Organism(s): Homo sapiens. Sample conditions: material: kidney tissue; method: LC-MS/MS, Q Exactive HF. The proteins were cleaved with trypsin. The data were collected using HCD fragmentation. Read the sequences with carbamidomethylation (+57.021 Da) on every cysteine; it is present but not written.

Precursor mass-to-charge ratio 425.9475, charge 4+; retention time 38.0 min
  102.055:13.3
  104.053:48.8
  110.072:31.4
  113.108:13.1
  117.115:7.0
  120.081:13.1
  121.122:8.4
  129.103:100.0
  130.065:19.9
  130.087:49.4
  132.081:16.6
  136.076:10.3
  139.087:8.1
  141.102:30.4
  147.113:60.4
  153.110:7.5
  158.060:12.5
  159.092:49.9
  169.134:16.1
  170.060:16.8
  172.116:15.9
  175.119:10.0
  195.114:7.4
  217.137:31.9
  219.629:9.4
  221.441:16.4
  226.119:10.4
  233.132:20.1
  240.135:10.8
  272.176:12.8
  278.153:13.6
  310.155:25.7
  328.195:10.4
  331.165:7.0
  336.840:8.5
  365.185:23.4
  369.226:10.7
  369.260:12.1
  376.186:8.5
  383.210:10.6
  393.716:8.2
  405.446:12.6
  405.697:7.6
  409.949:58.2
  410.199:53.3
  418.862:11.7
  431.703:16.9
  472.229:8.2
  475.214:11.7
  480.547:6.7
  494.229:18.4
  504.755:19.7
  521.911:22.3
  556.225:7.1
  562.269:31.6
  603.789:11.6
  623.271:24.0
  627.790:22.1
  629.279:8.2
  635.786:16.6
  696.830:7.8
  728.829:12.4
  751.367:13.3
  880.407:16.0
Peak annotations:
y1	147.113
y2	278.153
y3	365.185
y4	494.229
y5	623.271
y6	751.367
y6^2	376.186
y7	880.407
y8^2	504.755
y8^3	336.840
y9^2	562.269
y10^2	635.786
y11^2	728.829
b11^3	475.214
y1-H2O	129.103
y1-NH3	130.087
y7-H2O^2	431.703
y10-CH4SO^2	603.789
y11-CH4SO^2	696.830
b5-CH4SO	629.279
a2	217.137
parent-CH4SO^4	409.949
immonium E	102.055
immonium M	104.053
immonium W	159.092
parent-CH4SO^4 13C	410.199
Peptide: MLWM[Oxidation]DKEKEESMK
Conf.: 80%
Runners-up: M[Oxidation]LWMDKEKEESMK (15%)
Positional isomers that this scan does not fully resolve.